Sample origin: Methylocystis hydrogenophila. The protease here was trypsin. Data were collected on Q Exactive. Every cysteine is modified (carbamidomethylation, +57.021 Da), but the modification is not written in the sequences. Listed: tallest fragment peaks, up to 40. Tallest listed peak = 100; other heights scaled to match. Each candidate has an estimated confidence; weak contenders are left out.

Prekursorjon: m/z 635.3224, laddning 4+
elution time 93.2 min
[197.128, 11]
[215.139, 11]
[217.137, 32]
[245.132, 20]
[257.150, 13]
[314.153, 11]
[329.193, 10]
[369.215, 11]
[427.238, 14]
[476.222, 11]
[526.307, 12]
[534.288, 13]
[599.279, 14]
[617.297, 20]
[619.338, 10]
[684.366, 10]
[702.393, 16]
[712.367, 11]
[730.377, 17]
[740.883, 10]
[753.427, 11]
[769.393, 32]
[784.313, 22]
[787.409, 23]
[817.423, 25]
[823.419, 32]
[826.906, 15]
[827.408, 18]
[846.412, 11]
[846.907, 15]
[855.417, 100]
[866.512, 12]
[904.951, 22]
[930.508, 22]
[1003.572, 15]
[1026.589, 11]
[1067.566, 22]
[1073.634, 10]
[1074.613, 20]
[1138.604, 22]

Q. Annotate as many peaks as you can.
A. y3 329.193 | y6 702.393 | y7 817.423 | y8 930.508 | y9 1067.566 | y9++ 534.288 | y10 1138.604 | y11++ 619.338 | y13++ 740.883 | y14++ 769.393 | y15++ 826.906 | y16++ 855.417 | y17++ 904.951 | b2 245.132 | b6 617.297 | b7 730.377 | y7-CH4SO 753.427 | y8-CH4SO 866.512 | y9-CH4SO 1003.572 | y16-CH4SO++ 823.419 | y16-H2O++ 846.412 | y16-NH3++ 846.907 | b7-H2O 712.367 | a2 217.137 | y15++ 13C 827.408

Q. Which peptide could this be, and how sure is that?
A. MLVGESLVGDGNEVAHIDLIM(ox)GPR
Chance of being right: 0.99

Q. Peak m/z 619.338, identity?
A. The signal at m/z 619.338 is annotated y11++: the last 11 residues (VAHIDLIMGPR), charge 2+.

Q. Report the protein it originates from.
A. 5,6,7,8-tetrahydromethanopterin hydro-lyase (fae, A0A3G8M6D2, Methylocystis rosea), residues 7 to 30.

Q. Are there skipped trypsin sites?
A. The peptide contains none.

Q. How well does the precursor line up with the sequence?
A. Taking 635.3227 as the calculated m/z, the error equals -0.5 ppm.